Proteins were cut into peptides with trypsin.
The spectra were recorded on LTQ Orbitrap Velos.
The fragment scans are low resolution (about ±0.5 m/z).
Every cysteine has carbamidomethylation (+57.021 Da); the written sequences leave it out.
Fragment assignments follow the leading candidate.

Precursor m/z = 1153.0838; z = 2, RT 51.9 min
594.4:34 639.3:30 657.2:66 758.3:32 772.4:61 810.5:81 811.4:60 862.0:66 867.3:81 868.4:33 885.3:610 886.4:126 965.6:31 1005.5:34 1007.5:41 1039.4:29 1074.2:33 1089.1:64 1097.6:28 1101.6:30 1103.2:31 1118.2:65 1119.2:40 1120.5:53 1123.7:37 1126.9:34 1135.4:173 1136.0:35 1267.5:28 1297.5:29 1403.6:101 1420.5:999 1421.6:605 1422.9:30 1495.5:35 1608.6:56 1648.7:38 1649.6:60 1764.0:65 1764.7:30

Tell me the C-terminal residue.
R, arginine.

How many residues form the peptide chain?
It has 19 residues.

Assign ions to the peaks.
- y7, 810.5
- y9, 1039.4
- y12, 1420.5
- y14, 1648.7
- y17++, 1007.5
- y18++, 1089.1
- b5, 657.2
- b7, 885.3
- b12, 1495.5
- b13, 1608.6
- y12-NH3, 1403.6
- b5-H2O, 639.3
- b7-H2O, 867.3
- b8-NH3, 965.6
- b9-H2O, 1101.6
- b7 isotope, 886.4
- y12 isotope, 1421.6

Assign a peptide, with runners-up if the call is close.
KYHIDLDPHFNDILGQHSR (prob. 99%)